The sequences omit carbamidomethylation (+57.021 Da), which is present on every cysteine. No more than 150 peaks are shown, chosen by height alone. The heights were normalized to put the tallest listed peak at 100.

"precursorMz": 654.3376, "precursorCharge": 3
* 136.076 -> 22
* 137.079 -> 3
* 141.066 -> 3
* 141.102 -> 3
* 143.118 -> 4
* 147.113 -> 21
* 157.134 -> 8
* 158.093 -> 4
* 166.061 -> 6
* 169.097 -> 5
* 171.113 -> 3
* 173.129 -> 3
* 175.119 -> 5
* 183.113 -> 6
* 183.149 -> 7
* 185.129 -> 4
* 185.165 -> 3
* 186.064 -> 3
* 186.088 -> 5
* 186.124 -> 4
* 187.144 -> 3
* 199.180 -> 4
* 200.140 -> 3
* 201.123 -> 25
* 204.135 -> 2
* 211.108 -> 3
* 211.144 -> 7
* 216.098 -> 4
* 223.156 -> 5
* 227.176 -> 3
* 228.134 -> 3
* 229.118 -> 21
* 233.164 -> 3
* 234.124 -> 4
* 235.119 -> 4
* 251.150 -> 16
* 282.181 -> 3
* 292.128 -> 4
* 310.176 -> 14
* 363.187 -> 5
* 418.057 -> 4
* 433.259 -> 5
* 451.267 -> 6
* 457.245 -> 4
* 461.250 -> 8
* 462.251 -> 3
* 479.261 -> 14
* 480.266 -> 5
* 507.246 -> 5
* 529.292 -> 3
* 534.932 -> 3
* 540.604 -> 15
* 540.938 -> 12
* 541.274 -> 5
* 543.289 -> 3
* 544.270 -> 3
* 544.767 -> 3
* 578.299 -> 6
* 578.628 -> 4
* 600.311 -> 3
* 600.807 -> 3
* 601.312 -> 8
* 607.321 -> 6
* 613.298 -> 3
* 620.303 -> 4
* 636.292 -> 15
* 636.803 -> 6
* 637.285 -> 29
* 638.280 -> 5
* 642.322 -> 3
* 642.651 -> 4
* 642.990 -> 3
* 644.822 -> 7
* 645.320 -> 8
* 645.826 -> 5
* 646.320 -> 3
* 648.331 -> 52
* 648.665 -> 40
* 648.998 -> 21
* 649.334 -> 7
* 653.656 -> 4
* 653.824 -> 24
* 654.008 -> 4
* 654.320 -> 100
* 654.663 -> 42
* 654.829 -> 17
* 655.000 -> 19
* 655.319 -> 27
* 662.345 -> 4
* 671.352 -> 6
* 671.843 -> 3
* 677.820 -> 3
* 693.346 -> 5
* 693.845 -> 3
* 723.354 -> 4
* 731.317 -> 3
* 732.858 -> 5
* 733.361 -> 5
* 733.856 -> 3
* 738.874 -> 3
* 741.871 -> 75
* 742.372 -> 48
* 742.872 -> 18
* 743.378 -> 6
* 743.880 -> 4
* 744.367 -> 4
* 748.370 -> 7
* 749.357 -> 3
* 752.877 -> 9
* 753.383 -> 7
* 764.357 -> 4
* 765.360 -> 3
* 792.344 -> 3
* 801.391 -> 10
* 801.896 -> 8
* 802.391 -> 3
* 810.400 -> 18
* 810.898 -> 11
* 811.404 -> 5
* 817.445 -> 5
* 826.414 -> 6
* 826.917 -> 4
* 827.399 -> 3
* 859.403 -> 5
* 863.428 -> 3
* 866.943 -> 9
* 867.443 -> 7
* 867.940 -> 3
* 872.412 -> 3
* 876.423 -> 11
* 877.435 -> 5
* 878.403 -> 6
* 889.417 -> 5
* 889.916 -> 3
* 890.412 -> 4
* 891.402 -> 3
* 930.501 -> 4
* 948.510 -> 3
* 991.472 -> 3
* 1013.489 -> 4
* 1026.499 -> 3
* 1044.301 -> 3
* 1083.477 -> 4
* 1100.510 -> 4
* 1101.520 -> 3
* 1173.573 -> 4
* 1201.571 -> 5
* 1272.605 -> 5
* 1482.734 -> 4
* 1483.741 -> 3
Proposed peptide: EVIHPLATSHQQYFYK, confident
Intensity explained: 58% | Residues the ladder does not order: E1-V2
Marked peaks: 136.076 -> imm. Y, 137.079 -> imm. Y isotope, 147.113 -> y1, 157.134 -> internal LA-CO, 183.149 -> internal PL-CO, 185.129 -> internal LA, 201.123 -> a2, 211.108 -> b2-H2O, 211.144 -> internal PL, 223.156 -> internal IH-CO, 229.118 -> b2, 235.119 -> internal HP, 251.150 -> internal IH, 282.181 -> internal PLA, 292.128 -> internal QY, 310.176 -> y2, 451.267 -> a4, 457.245 -> y3, 461.250 -> b4-H2O, 462.251 -> b4-H2O isotope, 479.261 -> b4, 480.266 -> b4 isotope, 507.246 -> y7^2+, 540.604 -> y13^3+, 540.938 -> y13^3+ isotope, 541.274 -> y13^3+ 2nd isotope, 543.289 -> b10^2+, 578.299 -> y14^3+, 578.628 -> y14^3+ isotope, 607.321 -> b11^2+, 620.303 -> y4, 636.803 -> y10^2+, 648.331 -> precursor-H2O^3+, 648.665 -> precursor-H2O^3+ isotope, 648.998 -> precursor-H2O^3+ 2nd isotope, 649.334 -> precursor-H2O^3+ 3rd isotope, 662.345 -> b12-H2O^2+, 671.352 -> b12^2+, 693.346 -> y11^2+, 693.845 -> y11^2+ isotope, 732.858 -> y12-H2O^2+, 733.361 -> y12-NH3^2+, 741.871 -> y12^2+, 742.372 -> y12^2+ isotope, 742.872 -> y12^2+ 2nd isotope, 743.378 -> y12^2+ 3rd isotope, 744.367 -> b13-NH3^2+, 748.370 -> y5, 752.877 -> b13^2+, 753.383 -> b13^2+ isotope, 801.391 -> y13-H2O^2+, 801.896 -> y13-H2O^2+ isotope, 802.391 -> y13-H2O^2+ 2nd isotope, 810.400 -> y13^2+, 810.898 -> y13^2+ isotope, 811.404 -> y13^2+ 2nd isotope, 826.414 -> b14^2+, 826.917 -> b14^2+ isotope, 859.403 -> y6-NH3, 866.943 -> y14^2+, 867.443 -> y14^2+ isotope, 867.940 -> y14^2+ 2nd isotope, 876.423 -> y6, 930.501 -> b9-H2O, 948.510 -> b9, 1013.489 -> y7, 1083.477 -> y8-NH3, 1100.510 -> y8, 1101.520 -> y8 isotope, 1201.571 -> y9, 1272.605 -> y10, 1482.734 -> y12, 1483.741 -> y12 isotope

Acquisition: Organism of origin: Homo sapiens. Sample conditions: material: glioblastoma cell line cells. MS2 fragmentation method: HCD.